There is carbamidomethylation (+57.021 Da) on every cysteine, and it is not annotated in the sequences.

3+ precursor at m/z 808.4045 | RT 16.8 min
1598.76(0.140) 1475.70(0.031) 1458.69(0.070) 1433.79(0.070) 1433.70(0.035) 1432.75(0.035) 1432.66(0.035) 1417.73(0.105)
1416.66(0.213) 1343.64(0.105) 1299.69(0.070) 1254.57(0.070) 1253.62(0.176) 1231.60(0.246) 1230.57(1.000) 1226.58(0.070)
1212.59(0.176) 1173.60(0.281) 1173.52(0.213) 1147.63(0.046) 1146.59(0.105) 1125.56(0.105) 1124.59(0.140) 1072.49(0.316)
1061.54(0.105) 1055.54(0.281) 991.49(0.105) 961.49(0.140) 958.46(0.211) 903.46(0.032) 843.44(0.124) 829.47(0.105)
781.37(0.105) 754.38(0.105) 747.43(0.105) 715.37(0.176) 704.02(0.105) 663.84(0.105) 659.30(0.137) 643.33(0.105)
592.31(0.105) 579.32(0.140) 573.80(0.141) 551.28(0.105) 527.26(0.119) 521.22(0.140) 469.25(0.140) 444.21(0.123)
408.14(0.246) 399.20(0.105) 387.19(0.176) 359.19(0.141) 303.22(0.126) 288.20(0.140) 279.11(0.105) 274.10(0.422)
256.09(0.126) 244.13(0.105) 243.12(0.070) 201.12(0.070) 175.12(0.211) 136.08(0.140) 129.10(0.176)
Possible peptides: {"YDEIVDKQTANPGYHLFEKR": 0.90}
PTMs: none
Theoretical neutral mass: 2422.1917 Da
Mass error: -0.0 ppm
Explained intensity: 16%
Cleavages seen: 8 of 19
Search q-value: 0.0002
Observed mass: 2422.192 Da
Order not shown by the fragments: Y1-E3, V5-Q8, T9-N11, P12-Y14, H15-L16, F17-E18
Peak annotations:
1598.76(0.140)(none) 1475.70(0.031)(none) 1458.69(0.070)(none) 1433.79(0.070)(none) 1433.70(0.035)(none) 1432.75(0.035)(y12) 1432.66(0.035)(none) 1417.73(0.105)(none)
1416.66(0.213)(none) 1343.64(0.105)(none) 1299.69(0.070)(none) 1254.57(0.070)(none) 1253.62(0.176)(none) 1231.60(0.246)(none) 1230.57(1.000)(none) 1226.58(0.070)(none)
1212.59(0.176)(none) 1173.60(0.281)(none) 1173.52(0.213)(none) 1147.63(0.046)(none) 1146.59(0.105)(y9) 1125.56(0.105)(none) 1124.59(0.140)(none) 1072.49(0.316)(none)
1061.54(0.105)(none) 1055.54(0.281)(none) 991.49(0.105)(b8) 961.49(0.140)(none) 958.46(0.211)(none) 903.46(0.032)(none) 843.44(0.124)(none) 829.47(0.105)(y6)
781.37(0.105)(none) 754.38(0.105)(none) 747.43(0.105)(none) 715.37(0.176)(none) 704.02(0.105)(none) 663.84(0.105)(none) 659.30(0.137)(none) 643.33(0.105)(none)
592.31(0.105)(none) 579.32(0.140)(y4) 573.80(0.141)(y9++) 551.28(0.105)(none) 527.26(0.119)(none) 521.22(0.140)(b4) 469.25(0.140)(none) 444.21(0.123)(none)
408.14(0.246)(b3) 399.20(0.105)(none) 387.19(0.176)(none) 359.19(0.141)(none) 303.22(0.126)(y2) 288.20(0.140)(none) 279.11(0.105)(none) 274.10(0.422)(none)
256.09(0.126)(none) 244.13(0.105)(none) 243.12(0.070)(none) 201.12(0.070)(none) 175.12(0.211)(y1) 136.08(0.140)(imm. Y) 129.10(0.176)(none)
Probably co-isolated: ASDLGTNDQTYYIR, charge 2, m/z 808.88; its peaks: b3 = 274.10 | y2 = 288.20 | b4 = 387.19 | b5 = 444.21 | b7 = 659.30 | y7 = 958.46 | y10 = 1230.57

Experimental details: Experimental condition: organism: Schwanniomyces etchellsii; strain: CECT 11406; material: yeast cells. Digested with trypsin. These spectra were measured on TripleTOF 6600+.